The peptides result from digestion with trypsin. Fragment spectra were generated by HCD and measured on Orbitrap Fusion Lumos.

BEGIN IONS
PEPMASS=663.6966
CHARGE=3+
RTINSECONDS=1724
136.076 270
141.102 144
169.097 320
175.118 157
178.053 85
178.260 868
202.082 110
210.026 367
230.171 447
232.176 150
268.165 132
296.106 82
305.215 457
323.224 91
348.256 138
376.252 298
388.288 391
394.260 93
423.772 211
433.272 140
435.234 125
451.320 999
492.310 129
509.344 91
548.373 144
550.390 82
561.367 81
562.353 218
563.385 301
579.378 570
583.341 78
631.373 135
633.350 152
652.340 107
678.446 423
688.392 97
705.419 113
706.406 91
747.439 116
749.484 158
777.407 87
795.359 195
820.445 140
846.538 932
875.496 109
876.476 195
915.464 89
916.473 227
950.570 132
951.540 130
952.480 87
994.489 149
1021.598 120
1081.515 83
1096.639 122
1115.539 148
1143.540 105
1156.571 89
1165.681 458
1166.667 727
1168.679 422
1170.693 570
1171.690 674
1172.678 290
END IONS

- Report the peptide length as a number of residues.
  It contains 12 residues.

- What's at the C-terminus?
  Lysine [K].

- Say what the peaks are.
  y1 +K(+304.21) = 451.320; y2 +Q = 579.378; y3 +V = 678.446; y4 +A = 749.484; y5 +P = 846.538; y5++ = 423.772; b2 +NS = 202.082; b4 +AK(+304.21) = 705.419; b5 +D = 820.445; b7 +C(+57.02)Y = 1143.540; y2-H2O = 561.367; y2-NH3 = 562.353; b4-NH3 = 688.392; a7 = 1115.539; int. PAV = 268.165; int. SAK(+304.21)D = 706.406; Y immonium = 136.076; whole tag = 305.215

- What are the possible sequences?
  - NSAK(+304.21)DC(+57.02)YPAVQK(+304.21): 99%